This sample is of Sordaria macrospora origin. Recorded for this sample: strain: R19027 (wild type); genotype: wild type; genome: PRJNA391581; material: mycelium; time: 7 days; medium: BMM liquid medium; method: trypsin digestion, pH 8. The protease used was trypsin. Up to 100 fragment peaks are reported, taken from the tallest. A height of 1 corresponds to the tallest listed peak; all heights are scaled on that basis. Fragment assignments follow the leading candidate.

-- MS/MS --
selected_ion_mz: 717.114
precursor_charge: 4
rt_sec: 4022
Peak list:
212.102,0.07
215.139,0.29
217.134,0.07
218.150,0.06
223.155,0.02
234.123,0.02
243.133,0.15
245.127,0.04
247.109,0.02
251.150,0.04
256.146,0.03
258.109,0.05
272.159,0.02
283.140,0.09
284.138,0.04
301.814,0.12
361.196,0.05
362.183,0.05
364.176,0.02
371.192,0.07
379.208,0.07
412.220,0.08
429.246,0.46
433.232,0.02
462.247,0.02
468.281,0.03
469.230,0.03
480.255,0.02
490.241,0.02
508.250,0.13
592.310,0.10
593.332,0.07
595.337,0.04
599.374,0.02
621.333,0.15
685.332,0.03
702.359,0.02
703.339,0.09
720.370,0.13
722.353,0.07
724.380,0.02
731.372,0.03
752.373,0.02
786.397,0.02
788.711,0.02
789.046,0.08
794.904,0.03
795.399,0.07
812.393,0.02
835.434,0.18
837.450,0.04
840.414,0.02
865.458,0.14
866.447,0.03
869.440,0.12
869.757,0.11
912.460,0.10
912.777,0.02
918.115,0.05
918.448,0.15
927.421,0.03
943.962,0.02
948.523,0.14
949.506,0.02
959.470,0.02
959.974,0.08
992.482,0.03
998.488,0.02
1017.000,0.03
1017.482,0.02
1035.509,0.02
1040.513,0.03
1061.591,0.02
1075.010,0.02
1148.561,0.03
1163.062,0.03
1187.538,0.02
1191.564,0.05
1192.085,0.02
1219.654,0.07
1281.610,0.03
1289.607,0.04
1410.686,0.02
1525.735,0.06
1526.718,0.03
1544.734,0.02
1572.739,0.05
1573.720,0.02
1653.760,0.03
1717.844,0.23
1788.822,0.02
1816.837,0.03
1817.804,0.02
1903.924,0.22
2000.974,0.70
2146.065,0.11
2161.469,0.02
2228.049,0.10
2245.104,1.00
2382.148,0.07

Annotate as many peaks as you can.
218.15 (y2) | 429.25 (y4) | 592.31 (y5) | 720.37 (y6) | 1191.56 (y10) | 794.90 (y13²⁺) | 1717.84 (y14) | 1903.92 (y15) | 2000.97 (y16) | 2245.10 (y18) | 2382.15 (y19) | 918.12 (y22³⁺) | 243.13 (b2) | 371.19 (b3) | 621.33 (b5) | 865.46 (b7) | 433.23 (b7²⁺) | 703.34 (b11²⁺) | 959.47 (b15²⁺) | 2146.07 (b17) | 412.22 (y4-NH3) | 722.35 (y12-NH3²⁺) | 786.40 (y13-NH3²⁺) | 943.96 (y15-NH3²⁺) | 992.48 (y16-NH3²⁺) | 2228.05 (y18-NH3) | 215.14 (a2) | 212.10 (PN internal) | 217.13 (PF-CO internal) | 223.16 (LH-CO internal) | 245.13 (PF internal) | 251.15 (LH internal) | 256.15 (PW-CO internal) | 258.11 (EQ internal) | 283.14 (PNA internal) | 284.14 (PW internal) | 379.21 (QLH internal) | 508.25 (EQLH internal) | 918.45 (y22³⁺+i)

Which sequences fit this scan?
IEQLHPFPWEQLRENLDQYPNAK - near certain

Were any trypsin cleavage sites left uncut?
1 in total, after R13.

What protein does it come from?
Transketolase-like pyrimidine-binding domain-containing protein (SMACR_04160, A0A8S8ZP83), residues 364 to 386.